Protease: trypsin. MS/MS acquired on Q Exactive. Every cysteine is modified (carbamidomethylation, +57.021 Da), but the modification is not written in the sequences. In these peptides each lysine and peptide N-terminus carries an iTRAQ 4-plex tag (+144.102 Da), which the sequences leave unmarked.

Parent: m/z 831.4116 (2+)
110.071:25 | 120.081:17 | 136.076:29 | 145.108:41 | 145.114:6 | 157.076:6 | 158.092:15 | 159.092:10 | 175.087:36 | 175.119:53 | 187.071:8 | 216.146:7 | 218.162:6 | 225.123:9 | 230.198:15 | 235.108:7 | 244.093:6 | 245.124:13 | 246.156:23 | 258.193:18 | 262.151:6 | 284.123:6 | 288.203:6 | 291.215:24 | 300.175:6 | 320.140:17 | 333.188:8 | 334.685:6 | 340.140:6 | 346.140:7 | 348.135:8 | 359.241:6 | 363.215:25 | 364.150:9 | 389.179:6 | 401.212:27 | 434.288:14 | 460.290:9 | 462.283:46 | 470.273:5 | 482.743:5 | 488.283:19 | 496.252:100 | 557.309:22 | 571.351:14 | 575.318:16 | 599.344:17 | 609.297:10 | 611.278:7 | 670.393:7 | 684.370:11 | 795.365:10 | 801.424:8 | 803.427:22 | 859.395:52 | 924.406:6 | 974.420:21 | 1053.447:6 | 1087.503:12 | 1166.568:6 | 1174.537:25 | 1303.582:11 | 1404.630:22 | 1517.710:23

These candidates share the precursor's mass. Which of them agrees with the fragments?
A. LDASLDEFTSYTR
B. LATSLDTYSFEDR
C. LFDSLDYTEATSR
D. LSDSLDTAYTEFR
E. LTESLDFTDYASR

Answer: E
Matched b and y ions by option: 3 for A, 3 for B, 4 for C, 3 for D and 17 for E.

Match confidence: almost certain
Ion assignments: 496.25 = y4, 175.12 = y1, 859.40 = y7, 145.11 = cleaved tag, 136.08 = immonium Y, 1174.54 = y10, 1404.63 = y12, 557.31 = b4-H2O, 803.43 = b6, 974.42 = y8, 488.28 = b3, 258.19 = b1, 120.08 = immonium F, 575.32 = b4, 158.09 = y1-NH3, 230.20 = a1, 245.12 = y2-NH3, 1087.50 = y9, 1303.58 = y11, 364.15 = internal DFT, 460.29 = a3, 333.19 = y3, 235.11 = internal YA, 670.39 = b5-H2O, 611.28 = y5, 346.14 = internal DFT-H2O, 359.24 = b2, 262.15 = y2, 1166.57 = b9, 470.27 = b3-H2O